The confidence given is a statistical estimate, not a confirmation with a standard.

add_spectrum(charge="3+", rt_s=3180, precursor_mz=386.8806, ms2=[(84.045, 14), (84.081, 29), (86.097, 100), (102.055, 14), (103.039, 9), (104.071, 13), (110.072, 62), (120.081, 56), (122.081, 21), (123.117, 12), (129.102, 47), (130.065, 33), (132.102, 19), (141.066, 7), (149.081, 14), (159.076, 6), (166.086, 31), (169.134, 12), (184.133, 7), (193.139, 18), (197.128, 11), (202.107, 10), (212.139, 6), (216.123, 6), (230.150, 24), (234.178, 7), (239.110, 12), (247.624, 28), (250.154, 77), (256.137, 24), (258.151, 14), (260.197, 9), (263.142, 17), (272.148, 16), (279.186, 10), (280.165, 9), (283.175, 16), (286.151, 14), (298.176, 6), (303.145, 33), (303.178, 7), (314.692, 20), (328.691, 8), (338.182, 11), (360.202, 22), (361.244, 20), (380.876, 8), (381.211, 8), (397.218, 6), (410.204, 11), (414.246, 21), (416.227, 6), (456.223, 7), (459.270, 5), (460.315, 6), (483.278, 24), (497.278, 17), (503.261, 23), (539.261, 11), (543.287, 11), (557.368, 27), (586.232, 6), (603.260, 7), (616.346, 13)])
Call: REKELSIHF
Match probability: 0.99
Modifications: none | Molecular formula: C52H83N15O15 | Calculated monoisotopic mass: 1157.6193 Da | Error: +0.6 ppm | Intensity explained: 44% | Backbone bonds with an ion: 7 of 8 | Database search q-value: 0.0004 | Protein match: Methionine adenosyltransferase 2 subunit beta (MAT2B, Q9NZL9) | Precursor neutral mass: 1157.620 Da
Identified fragments:
m/z 84.05: E-H2O immonium
m/z 84.08: K-NH3 immonium
m/z 86.10: L/I immonium
m/z 102.06: E immonium
m/z 110.07: H immonium
m/z 120.08: F immonium
m/z 166.09: y1+
m/z 263.14: b4-H2O++
m/z 272.15: b4++
m/z 286.15: b2+
m/z 303.15: y2+
m/z 328.69: b5++
m/z 338.18: internal SIH
m/z 380.88: parent-H2O+++
m/z 381.21: parent-H2O+++ isotope
m/z 397.22: b3-NH3+
m/z 414.25: b3+
m/z 416.23: y3+
m/z 497.28: b8++
m/z 503.26: y4+
m/z 543.29: b4+
m/z 616.35: y5+

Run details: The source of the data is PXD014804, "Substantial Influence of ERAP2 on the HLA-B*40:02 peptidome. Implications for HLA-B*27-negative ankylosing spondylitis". Taxonomy: Homo sapiens. Experimental condition: strain: HMy2.C1R transfected with HLA-B*40:02; material: B lymphoblastoid cells; extract: HLA class I-bound peptides (W6/32 immunoaffinity, acid elution). No protease step here; the peptides were measured undigested. MS instrument: Q Exactive | fragmentation: HCD.